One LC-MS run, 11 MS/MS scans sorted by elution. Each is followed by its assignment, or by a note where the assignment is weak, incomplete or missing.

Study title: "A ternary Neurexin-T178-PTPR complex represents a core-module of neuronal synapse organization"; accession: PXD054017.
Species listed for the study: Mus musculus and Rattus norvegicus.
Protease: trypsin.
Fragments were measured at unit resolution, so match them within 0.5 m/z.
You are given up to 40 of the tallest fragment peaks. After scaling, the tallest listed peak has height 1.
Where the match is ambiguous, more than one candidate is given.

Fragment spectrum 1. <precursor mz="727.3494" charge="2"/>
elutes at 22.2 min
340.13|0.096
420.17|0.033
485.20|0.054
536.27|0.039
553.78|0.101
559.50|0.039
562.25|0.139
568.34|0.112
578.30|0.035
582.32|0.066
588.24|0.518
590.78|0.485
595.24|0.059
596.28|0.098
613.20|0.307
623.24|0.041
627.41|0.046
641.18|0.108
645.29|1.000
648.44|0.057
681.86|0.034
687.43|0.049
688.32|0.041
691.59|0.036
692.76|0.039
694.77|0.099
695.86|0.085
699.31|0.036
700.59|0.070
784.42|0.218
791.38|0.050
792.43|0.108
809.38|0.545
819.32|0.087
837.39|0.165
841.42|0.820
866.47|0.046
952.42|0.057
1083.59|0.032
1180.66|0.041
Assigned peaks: 420.17: y3 +D(cam)TK; 645.29: y5 +PQ; 841.42: y7 +PV; 1083.59: y9 +NQ; 1180.66: y10 +P; 590.78: y10++; 648.44: y11++ +D; 485.20: b5; 613.20: b6 +Q; 809.38: b8 +PV; 627.41: y5-H2O; 952.42: y8-NH3; 595.24: b6-H2O; 596.28: b6-NH3; 791.38: b8-H2O; 792.43: b8-NH3
Rank 1: TGDPNQPVPQD(cam)TK 65%; TGDPNQPVPQDTK(cam) 5%

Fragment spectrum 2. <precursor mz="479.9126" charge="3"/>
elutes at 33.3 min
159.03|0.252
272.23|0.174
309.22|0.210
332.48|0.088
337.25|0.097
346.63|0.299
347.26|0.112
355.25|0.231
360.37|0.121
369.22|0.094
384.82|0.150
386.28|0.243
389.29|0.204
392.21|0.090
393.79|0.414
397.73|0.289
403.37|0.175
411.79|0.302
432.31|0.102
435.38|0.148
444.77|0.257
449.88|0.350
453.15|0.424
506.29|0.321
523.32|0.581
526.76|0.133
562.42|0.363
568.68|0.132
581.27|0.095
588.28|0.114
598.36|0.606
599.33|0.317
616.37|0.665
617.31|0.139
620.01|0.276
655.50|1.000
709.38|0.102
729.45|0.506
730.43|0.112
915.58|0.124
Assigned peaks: 616.37: y5; 729.45: y6 +I; 915.58: y7 +W; 562.42: y9++ +AH; 620.01: y10++ +D; 655.50: y11++ +A; 523.32: b5; 709.38: b6 +W; 355.25: b6++; 411.79: b7++ +I; 272.23: y2-NH3; 598.36: y5-H2O; 506.29: b5-NH3; 369.22: b4-NH3 or y3-NH3; 386.28: y3 or b4; 526.76: y8++ or b9++; 159.03: W immonium; 599.33: y5-H2O 13C; 617.31: y5 13C; 730.43: y6 13C
Rank 1: KADAHWIT(fo)TPNR 45%; KADAHWITT(fo)PNR 45%

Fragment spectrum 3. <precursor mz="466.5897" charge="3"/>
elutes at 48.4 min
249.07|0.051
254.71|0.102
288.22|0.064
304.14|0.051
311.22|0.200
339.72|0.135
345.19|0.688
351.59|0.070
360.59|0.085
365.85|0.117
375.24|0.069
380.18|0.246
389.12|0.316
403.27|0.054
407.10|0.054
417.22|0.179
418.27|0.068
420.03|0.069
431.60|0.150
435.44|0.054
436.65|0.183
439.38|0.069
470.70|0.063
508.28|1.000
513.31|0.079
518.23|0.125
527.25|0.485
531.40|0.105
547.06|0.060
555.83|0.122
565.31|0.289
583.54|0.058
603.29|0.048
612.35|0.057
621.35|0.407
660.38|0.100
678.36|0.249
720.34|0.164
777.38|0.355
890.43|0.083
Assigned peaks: 288.22: y2 +LR; 345.19: y3 +G; 508.28: y4 +Y; 254.71: y4++; 621.35: y5 +L; 311.22: y5++; 720.34: y6 +V; 360.59: y6++; 678.36: b6; 339.72: b6++; 777.38: b7 +V; 389.12: b7++; 890.43: b8 +L; 527.25: b9++ +Y; 555.83: b10++ +G; 612.35: b11++ +L; 660.38: b6-H2O; 380.18: b7-H2O++; 436.65: b8-H2O++; 518.23: b9-H2O++
Rank 1: (cam)-LHPDGTVLYGLR 25%; LH(cam)PDGTVLYGLR 25%; LHPD(cam)GTVLYGLR 20%

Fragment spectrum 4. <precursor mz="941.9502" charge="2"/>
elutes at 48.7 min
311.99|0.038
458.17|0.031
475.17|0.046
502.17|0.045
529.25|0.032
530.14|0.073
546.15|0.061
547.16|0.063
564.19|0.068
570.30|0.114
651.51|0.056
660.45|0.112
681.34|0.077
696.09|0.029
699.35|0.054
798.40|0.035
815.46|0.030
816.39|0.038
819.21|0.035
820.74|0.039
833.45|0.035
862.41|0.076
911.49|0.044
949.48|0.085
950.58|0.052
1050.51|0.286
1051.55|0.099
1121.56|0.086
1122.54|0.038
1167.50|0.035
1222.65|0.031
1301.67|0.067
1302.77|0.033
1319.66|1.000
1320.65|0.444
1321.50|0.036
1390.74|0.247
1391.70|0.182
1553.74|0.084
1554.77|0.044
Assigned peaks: 570.30: y5; 699.35: y6 +T(fo); 862.41: y7 +Y; 949.48: y8 +S; 1050.51: y9 +T; 1121.56: y10 +A; 1222.65: y11 +T; 1319.66: y12 +P; 660.45: y12++; 1390.74: y13 +A; 696.09: y13++; 1553.74: y14 +Y; 564.19: b5; 833.45: b8 +PTA; 681.34: y6-H2O; 1301.67: y12-H2O; 651.51: y12-H2O++; 311.99: b3-H2O; 475.17: b4-H2O; 546.15: b5-H2O; 547.16: b5-NH3; 815.46: b8-H2O; 816.39: b8-NH3; 1167.50: b11-NH3; 950.58: y8 13C; 1051.55: y9 13C; 1122.54: y10 13C; 1302.77: y12-H2O 13C; 1320.65: y12 13C; 1391.70: y13 13C; 1554.77: y14 13C
Rank 1: NNTYAPTATSYT(fo)PNLAR 90%
Formula: C81H123N23O29; Theoretical neutral mass: 1881.8857 Da; Precursor mass error: +0.1 ppm; Cleavages seen: 10 of 16; Protein: Gamma-aminobutyric acid receptor subunit alpha-1 (Gabra1, P62812)

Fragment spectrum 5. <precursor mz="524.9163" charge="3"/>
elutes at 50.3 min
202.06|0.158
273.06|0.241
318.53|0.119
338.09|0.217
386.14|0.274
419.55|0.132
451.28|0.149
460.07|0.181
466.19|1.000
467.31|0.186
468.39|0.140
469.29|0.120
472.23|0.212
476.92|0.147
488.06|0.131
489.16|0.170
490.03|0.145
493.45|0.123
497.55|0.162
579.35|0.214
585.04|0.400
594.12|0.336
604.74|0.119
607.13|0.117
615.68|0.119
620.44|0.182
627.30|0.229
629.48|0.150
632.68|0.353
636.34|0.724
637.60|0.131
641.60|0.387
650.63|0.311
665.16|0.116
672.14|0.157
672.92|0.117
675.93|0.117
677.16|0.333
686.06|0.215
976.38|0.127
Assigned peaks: 338.09: y2 +YR; 466.19: y3 +Q; 579.35: y4 +I; 636.34: y5 +G; 419.55: y7++ +N(deam)S; 594.12: y10++ +SFD; 650.63: y11++ +I; 202.06: b2 +NS; 273.06: b3 +A; 386.14: b4 +I; 497.55: b10++; 976.38: b10-H2O; 467.31: y3 13C
Rank 1: NSAISFDN(deam)SGIQYR 90%
Formula: C67H101N19O25; Theoretical neutral mass: 1571.7216 Da; Precursor mass error: +3.5 ppm; Cleavages seen: 8 of 13

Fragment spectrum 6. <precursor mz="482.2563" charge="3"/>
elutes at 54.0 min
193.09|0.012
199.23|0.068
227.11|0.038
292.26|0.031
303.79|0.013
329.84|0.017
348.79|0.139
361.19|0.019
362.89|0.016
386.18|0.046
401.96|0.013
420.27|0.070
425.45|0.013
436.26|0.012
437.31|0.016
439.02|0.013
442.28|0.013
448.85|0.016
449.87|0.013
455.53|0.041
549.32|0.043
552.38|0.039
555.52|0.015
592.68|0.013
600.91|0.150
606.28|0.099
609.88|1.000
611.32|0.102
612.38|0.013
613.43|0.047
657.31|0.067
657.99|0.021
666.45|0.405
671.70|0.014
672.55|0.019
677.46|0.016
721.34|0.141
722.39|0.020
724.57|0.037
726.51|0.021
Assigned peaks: 386.18: y3 +D(-h2o)NR; 549.32: y4 +Y; 606.28: y5 +G; 721.34: y6 +D; 552.38: y9++ +RLL; 609.88: y10++ +D; 666.45: y11++ +L; 227.11: b2 +IL; 611.32: b5 +DRL; 724.57: b6 +L; 420.27: b7++ +D; 600.91: y10-H2O++; 657.31: y11-H2O++; 199.23: a2; 612.38: b5 13C; 722.39: y6 13C
Rank 1: ILDRLLDGYD(-h2o)NR 85%
Formula: C63H101N19O20; Theoretical neutral mass: 1443.7470 Da; Precursor mass error: +0.0 ppm; Cleavages seen: 8 of 11

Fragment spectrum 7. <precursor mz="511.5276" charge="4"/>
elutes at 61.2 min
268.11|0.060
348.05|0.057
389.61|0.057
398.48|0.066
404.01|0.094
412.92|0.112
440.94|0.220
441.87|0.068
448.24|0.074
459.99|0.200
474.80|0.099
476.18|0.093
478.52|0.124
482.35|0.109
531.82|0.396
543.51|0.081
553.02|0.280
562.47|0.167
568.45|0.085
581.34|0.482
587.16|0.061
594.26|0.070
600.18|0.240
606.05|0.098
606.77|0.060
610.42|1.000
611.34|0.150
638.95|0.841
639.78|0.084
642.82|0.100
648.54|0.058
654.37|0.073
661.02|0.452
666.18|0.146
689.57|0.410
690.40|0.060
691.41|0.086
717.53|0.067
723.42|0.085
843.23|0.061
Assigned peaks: 448.24: y3 +WSR; 474.80: y7++; 531.82: y8++ +N; 581.34: y9++ +V; 638.95: y10++ +D; 689.57: y11++ +T; 459.99: y11+++; 568.45: y14+++ +PDL; 606.05: y15+++ +I; 482.35: b9-H2O++
Rank 1: VKIPDLTDVNSID(cam)KWSR 25%; VKIPDLTDVNSIDK(cam)WSR 25%; (cam)-VKIPDLTDVNSIDKWSR 10%

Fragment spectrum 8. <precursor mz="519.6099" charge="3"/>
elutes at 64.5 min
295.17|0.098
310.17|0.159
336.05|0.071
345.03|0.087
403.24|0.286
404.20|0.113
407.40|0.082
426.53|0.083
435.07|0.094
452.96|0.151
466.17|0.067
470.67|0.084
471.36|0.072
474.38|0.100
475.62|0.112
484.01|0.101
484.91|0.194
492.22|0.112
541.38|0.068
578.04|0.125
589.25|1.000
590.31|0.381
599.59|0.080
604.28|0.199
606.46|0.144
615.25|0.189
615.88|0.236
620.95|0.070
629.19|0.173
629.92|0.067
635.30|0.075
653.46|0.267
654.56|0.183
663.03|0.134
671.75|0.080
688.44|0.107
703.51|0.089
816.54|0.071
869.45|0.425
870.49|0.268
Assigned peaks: 403.24: y3 +IDR; 474.38: y4 +A; 589.25: y5 +N(deam); 295.17: y5++; 688.44: y6 +V; 452.96: y8++ +TD; 615.25: y11++ +PDL; 671.75: y12++ +I; 653.46: b6; 869.45: b8 +TD; 484.91: b9++ +V; 578.04: b11++ +N(deam)A; 606.46: y11-H2O++; 663.03: y12-H2O++; 407.40: b4-H2O; 590.31: y5 13C; 870.49: b8 13C
Rank 1: ITIPDLTDVN(deam)AIDR 95%
Formula: C67H113N17O25; Theoretical neutral mass: 1555.8094 Da; Precursor mass error: -1.0 ppm; Cleavages seen: 7 of 13

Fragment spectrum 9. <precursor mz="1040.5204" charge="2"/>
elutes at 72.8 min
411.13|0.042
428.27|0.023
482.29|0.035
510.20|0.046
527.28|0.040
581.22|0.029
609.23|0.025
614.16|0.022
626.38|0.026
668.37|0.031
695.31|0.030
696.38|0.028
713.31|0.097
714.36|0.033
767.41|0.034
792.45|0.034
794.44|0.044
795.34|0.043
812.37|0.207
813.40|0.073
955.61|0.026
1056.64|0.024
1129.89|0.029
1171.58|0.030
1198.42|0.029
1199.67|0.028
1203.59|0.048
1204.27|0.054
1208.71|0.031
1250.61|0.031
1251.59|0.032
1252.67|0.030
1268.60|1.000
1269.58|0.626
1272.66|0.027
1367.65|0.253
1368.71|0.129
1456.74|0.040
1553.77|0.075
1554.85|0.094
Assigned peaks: 792.45: y6; 1056.64: y8 +TY; 1171.58: y9 +D; 1268.60: y10 +P; 1367.65: y11 +V; 1553.77: y12 +W; 527.28: b5; 713.31: b6 +W; 812.37: b7 +V; 1250.61: y10-H2O; 1251.59: y10-NH3; 510.20: b5-NH3; 695.31: b6-H2O; 794.44: b7-H2O; 714.36: b6 13C; 813.40: b7 13C; 1252.67: y10-NH3 13C; 1269.58: y10 13C; 1368.71: y11 13C
Rank 1: VADQLWVPDTYFLNDK(fo)K 35%

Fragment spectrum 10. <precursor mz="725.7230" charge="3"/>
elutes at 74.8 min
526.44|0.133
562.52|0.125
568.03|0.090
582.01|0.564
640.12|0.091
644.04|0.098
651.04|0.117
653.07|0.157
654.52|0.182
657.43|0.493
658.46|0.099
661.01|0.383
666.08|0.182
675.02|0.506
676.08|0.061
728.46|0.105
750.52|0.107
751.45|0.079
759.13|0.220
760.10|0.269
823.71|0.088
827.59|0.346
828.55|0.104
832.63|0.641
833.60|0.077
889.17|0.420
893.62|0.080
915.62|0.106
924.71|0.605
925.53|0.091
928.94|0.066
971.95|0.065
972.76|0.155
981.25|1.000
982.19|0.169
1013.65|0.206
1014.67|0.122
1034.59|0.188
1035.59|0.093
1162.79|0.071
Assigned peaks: 657.43: y7; 728.46: y8 +A; 827.59: y9 +V; 1013.65: y10 +W; 640.12: y12++ +HQ; 759.13: y14++ +TD(na); 832.63: y15++ +F; 889.17: y16++ +L; 924.71: y17++ +A; 981.25: y18++ +L; 654.52: y18+++; 1034.59: b9; 1162.79: b10 +Q; 582.01: b10++; 675.02: b11++ +W; 760.10: b13++ +VA; 893.62: b16++ +PAV; 928.94: b17++ +A; 562.52: y11-H2O++; 915.62: y17-H2O++; 971.95: y18-H2O++; 666.08: b11-H2O++; 658.46: y7 13C; 828.55: y9 13C; 1014.67: y10 13C; 1035.59: b9 13C
Rank 1: TLLALFTDHQWVAPAVATAK + a sodium ion in place of a proton (+21.982 Da) (site open) 90%

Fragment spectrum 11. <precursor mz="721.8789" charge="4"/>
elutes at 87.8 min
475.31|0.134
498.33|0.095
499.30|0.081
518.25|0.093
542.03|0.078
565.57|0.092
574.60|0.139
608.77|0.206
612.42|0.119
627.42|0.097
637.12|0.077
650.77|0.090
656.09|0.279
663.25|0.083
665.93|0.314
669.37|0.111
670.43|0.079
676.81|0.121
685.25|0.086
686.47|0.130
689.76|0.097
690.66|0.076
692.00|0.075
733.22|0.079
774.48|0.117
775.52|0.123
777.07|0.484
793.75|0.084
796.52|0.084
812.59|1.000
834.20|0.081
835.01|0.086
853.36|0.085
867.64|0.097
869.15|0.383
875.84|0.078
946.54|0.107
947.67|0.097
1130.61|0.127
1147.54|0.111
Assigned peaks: 498.33: y4; 627.42: y5 +E; 774.48: y6 +F; 946.54: y8 +GD; 1147.54: y10 +SN; 612.42: b5; 656.09: b11++; 777.07: b13++ +IE; 812.59: b14++ +A; 542.03: b14+++; 869.15: b15++ +I; 835.01: y15-H2O++; 665.93: b18+++ or y12++
Rank 1: KQEIIKVTEQLIEAISNGDFESYTK picked at isotope +1 80%; KQEIIKVTEQLIEAISN(deam)GDFESYTK 10%